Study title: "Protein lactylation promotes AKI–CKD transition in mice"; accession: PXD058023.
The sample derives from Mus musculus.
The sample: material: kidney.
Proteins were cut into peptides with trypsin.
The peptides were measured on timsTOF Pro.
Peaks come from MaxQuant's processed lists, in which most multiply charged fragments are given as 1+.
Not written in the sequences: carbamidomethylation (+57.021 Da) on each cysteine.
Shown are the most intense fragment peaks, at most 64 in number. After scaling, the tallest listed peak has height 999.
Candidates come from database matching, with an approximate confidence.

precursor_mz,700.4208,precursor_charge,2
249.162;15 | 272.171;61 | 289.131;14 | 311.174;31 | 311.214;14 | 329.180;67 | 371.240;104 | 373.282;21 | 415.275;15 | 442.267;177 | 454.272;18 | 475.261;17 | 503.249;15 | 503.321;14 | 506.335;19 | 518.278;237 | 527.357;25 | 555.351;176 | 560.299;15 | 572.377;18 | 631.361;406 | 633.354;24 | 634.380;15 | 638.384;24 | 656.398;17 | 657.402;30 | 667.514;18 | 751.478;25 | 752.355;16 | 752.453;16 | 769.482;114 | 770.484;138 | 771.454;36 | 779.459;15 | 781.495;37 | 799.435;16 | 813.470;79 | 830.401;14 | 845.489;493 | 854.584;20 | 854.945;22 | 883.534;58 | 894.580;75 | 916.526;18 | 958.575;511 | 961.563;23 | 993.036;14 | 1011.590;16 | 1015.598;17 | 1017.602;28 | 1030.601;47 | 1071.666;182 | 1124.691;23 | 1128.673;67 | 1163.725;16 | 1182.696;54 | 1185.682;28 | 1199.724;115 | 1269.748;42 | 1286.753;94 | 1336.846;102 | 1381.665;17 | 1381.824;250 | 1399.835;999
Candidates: {"LSQILK[hydroxyisobutyryl]IM[Oxidation]VPR": "high"}
Precursor mass error: +0.1 ppm; Matched intensity: 75%; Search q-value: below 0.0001; Species: Mus musculus; Measured neutral mass: 1398.827 Da
Peak annotations:
* 1399.835 = precursor
* 958.575 = y7
* 845.489 = y6
* 631.361 = y5
* 518.278 = y4
* 1071.666 = y8
* 442.267 = b4
* 555.351 = b5
* 1199.724 = y9
* 769.482 = b6
* 371.240 = y3
* 1286.753 = y10
* 894.580 = y7-CH4SO
* 329.180 = b3
* 1128.673 = b9
* 272.171 = y2
* 1182.696 = y9-NH3
* 781.495 = y6-CH4SO
* 311.174 = b3-H2O
* 527.357 = a5
* 751.478 = b6-H2O
* 475.261 = int(K[hydroxyisobutyryl]IM[Oxidation])
* 1011.590 = b8-H2O
* 752.453 = b6-NH3